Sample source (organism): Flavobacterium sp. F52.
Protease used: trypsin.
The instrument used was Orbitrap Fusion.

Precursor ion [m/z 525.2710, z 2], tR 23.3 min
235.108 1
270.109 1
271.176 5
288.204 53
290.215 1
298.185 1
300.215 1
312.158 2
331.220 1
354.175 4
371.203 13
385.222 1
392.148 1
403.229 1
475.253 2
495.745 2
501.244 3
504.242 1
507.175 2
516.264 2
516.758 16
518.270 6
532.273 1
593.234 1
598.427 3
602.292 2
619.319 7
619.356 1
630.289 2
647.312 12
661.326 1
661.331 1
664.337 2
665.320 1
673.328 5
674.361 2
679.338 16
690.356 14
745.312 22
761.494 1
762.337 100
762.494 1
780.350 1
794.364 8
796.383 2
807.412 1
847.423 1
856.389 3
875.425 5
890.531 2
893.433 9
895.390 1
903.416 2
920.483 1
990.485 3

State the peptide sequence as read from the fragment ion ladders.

From precursor m/z 525.2710 and charge 2+, the neutral mass comes to 1048.527 Da.

In the y series, reading runs from the C-terminus and begins at water plus a proton (19.018):
y2 288.204: +269.186 = a gap, perhaps L/I + R
y3 403.229: +115.025 = D
y4 532.273: +129.044 = E
y5 679.338: +147.065 = F
y6 794.364: +115.026 = D
y7 893.433: +99.069 = V
The last y ion falls 156.10 short of MH+, which corresponds to R

The b ions, taken from the N-terminus, build up from a proton (1.007):
b 371.203: +370.196 = an unresolved gap
b 518.270: +147.067 = F
b 647.312: +129.042 = E
b 762.337: +115.025 = D
b 875.425: +113.088 = L/I
Whole peptide (MH+, less water) minus the last b ion: 156.10 = R

Result: RVDFEDLR, 1048.530 Da (calculated). These steps cannot tell L from I.

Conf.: secure
Fragment annotation:
m/z 271.176: y2-NH3
m/z 288.204: y2
m/z 354.175: b3-NH3
m/z 371.203: b3
m/z 385.222: y3-H2O
m/z 403.229: y3
m/z 501.244: b4-NH3
m/z 516.264: precursor-H2O++
m/z 516.758: precursor-NH3++
m/z 518.270: b4
m/z 532.273: y4
m/z 619.319: a5
m/z 630.289: b5-NH3
m/z 647.312: b5
m/z 661.331: y5-H2O
m/z 679.338: y5
m/z 745.312: b6-NH3
m/z 762.337: b6
m/z 794.364: y6
m/z 847.423: a7
m/z 875.425: b7
m/z 893.433: y7